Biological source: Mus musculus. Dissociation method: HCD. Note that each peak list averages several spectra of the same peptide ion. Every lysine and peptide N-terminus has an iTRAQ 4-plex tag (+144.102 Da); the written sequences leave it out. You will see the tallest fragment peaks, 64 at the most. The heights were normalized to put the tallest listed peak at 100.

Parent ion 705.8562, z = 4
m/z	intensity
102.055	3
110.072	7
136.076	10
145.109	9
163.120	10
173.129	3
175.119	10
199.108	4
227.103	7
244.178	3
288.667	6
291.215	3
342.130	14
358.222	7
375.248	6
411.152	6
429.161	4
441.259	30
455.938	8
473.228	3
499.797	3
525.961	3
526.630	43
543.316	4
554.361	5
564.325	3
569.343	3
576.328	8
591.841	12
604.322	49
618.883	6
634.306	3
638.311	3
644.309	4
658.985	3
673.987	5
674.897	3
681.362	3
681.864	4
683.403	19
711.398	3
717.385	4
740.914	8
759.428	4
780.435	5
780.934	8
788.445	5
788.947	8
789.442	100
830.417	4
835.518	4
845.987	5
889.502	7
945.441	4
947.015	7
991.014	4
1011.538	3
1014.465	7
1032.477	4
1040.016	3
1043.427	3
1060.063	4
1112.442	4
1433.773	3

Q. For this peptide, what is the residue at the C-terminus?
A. R (arginine).

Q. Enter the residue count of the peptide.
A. 20 residues in total.

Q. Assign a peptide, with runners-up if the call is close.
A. VNT[Phospho]YPEDSLPDEEKSSTIKR
Match confidence: confident

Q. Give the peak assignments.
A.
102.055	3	E immonium
110.072	7	unknown
136.076	10	Y immonium
145.109	9	cleaved tag
163.120	10	unknown
173.129	3	unknown
175.119	10	y1
199.108	4	internal PE-CO
227.103	7	internal PE
244.178	3	b1
288.667	6	unknown
291.215	3	unknown
342.130	14	internal PED
358.222	7	b2
375.248	6	unknown
411.152	6	unknown
429.161	4	internal PEDS
441.259	30	b3-H3PO4
455.938	8	y9+++
473.228	3	unknown
499.797	3	unknown
525.961	3	unknown
526.630	43	y11+++
543.316	4	unknown
554.361	5	y7++
564.325	3	y12+++
569.343	3	unknown
576.328	8	unknown
591.841	12	unknown
604.322	49	b4-H3PO4
618.883	6	y8++
634.306	3	unknown
638.311	3	unknown
644.309	4	unknown
658.985	3	unknown
673.987	5	unknown
674.897	3	y9-NH3++
681.362	3	precursor-H3PO4++++
681.864	4	unknown
683.403	19	y9++
711.398	3	unknown
717.385	4	unknown
740.914	8	y10++
759.428	4	unknown
780.435	5	y11-H2O++
780.934	8	y11-NH3++
788.445	5	unknown
788.947	8	unknown
789.442	100	y11++
830.417	4	b6-H3PO4
835.518	4	y6
845.987	5	y12++
889.502	7	y13++
945.441	4	b7-H3PO4
947.015	7	y14++
991.014	4	unknown
1011.538	3	y15++
1014.465	7	unknown
1032.477	4	b8-H3PO4
1040.016	3	unknown
1043.427	3	b7
1060.063	4	y16++
1112.442	4	b8-H2O
1433.773	3	unknown

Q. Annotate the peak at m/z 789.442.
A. The ion y11++ accounts for m/z 789.442: the last 11 residues (PDEEKSSTIKR), charge 2+.

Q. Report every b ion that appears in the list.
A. b1, b2 and b7.

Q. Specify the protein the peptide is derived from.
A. Mitogen-activated protein kinase kinase kinase kinase 5 (Map4k5, Q8BPM2), residues 398 to 417.

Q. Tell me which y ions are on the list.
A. y1, y6, y7, y8, y9, y10, y11, y12, y13, y14, y15 and y16.